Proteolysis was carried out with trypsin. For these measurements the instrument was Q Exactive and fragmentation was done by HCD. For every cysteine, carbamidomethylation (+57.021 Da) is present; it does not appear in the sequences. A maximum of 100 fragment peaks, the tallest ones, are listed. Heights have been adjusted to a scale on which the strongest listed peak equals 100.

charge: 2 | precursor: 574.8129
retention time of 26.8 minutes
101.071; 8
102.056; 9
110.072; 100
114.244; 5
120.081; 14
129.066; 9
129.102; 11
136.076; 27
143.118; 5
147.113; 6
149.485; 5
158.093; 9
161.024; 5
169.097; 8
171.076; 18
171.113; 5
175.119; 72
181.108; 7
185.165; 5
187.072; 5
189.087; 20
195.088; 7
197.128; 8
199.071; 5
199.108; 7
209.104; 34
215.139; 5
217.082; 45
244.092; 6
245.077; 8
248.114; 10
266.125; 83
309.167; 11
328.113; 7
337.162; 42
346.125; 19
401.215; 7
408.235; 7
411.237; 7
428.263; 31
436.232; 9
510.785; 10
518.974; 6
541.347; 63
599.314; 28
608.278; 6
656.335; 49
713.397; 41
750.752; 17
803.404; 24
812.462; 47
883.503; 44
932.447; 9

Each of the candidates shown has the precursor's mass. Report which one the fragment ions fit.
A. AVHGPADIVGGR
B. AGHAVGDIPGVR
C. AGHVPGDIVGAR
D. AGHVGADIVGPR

Best fit: B

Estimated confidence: 99%
Explained peaks: y1 +R (175.119) | y4 +PGV (428.263) | y5 +I (541.347) | y7 +GD (713.397) | y8 +V (812.462) | y9 +A (883.503) | y10(2+) +H (510.785) | b2 +AG (129.066) | b3 +H (266.125) | b4 +A (337.162) | b5 +V (436.232) | b7 +GD (608.278) | y1-NH3 (158.093) | y4-NH3 (411.237) | b3-H2O (248.114) | a2 (101.071) | a4 (309.167) | a5 (408.235) | internal AV-CO (143.118) | internal AV (171.113) | internal HA-CO (181.108) | internal GH (195.088) | internal HA (209.104) | Imm-H (110.072)